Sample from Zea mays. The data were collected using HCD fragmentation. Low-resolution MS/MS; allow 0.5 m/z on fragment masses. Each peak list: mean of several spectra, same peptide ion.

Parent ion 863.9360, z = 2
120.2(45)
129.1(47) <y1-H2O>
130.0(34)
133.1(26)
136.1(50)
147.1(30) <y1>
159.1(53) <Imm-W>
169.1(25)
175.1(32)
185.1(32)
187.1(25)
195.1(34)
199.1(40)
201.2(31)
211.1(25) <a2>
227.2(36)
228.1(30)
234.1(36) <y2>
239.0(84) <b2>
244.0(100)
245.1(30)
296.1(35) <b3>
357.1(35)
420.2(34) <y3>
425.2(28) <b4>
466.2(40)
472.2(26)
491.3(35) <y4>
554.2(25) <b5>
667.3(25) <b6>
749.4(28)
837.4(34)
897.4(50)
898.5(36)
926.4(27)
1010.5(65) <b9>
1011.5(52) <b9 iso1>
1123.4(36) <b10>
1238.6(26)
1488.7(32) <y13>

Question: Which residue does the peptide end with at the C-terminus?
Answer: The residue is lysine (K).

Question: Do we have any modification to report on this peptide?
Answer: None.

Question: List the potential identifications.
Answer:
#1 THGEEILDDIIAWSK (prob. 99%)